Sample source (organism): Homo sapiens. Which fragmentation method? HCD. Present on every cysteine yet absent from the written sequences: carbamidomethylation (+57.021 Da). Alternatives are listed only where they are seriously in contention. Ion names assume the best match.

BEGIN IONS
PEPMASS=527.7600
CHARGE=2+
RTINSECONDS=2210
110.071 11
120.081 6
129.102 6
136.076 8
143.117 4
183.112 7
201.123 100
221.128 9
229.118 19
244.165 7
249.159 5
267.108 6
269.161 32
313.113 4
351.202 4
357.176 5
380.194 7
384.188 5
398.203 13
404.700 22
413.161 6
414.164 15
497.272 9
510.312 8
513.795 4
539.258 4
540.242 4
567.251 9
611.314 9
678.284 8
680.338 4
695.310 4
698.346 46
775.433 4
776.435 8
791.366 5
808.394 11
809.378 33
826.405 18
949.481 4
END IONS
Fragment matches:
  269.161 y2 +HL
  398.203 y3 +E
  497.272 y4 +V
  611.314 y5 +N
  698.346 y6 +S
  826.405 y7 +Q
  229.118 b2 +DL
  357.176 b3 +Q
  380.194 y3-H2O
  680.338 y6-H2O
  808.394 y7-H2O
  809.378 y7-NH3
  404.700 y7-H2O++
  540.242 b5-H2O
  201.123 a2
  267.108 EH internal
  110.071 imm H
Proposed peptide: DLQSNVEHL
Confidence: 0.99
Next best: none close
Elemental formula: C44H71N13O17; Observed mass: 1053.505 Da; Order not fixed by the main ion series: D1-L2, H8-L9